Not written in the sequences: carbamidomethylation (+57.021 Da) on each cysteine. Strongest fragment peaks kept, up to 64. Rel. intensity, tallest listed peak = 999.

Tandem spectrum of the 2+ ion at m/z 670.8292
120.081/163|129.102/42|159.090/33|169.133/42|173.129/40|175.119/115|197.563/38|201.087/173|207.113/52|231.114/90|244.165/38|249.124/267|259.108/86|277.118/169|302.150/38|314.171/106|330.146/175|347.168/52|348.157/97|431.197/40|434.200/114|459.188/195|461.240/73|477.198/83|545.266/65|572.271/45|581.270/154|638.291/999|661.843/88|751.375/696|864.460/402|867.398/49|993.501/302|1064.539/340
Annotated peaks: y6 at 638.291, y7 at 751.375, y8 at 864.460, y10 at 1064.539, y9 at 993.501, a2 at 249.124, b4-H2O at 459.188, b3-H2O at 330.146, int AE at 201.087, b2 at 277.118, immonium F at 120.081, y5 at 581.270, y1 at 175.119, y4 at 434.200, int AEL at 314.171, b3 at 348.157, b2-H2O at 259.108, b4 at 477.198, int FAEL at 461.240, y3 at 347.168, b5-H2O at 572.271
Sequence: EFAELLGFSGDR
Confidence in the match: 99%
Elemental formula: C60H89N15O20
Monoisotopic mass: 1339.6408 Da
Error: +2.2 ppm
Explained intensity: 88%
Backbone bonds with an ion: 9 of 11
Protein: Succinate--CoA ligase [ADP-forming] subunit beta, mitochondrial (TGME49_309752, A0A125YHZ4)
Residues: 250-261
Taxon: Toxoplasma gondii
Precursor neutral mass: 1339.644 Da

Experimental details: Sample organism: Toxoplasma gondii ME49. Sample conditions: strain: ME49; extract: in-gel tryptic digest. The peptides come from proteins digested with trypsin. Mass spectrometer: Orbitrap Eclipse.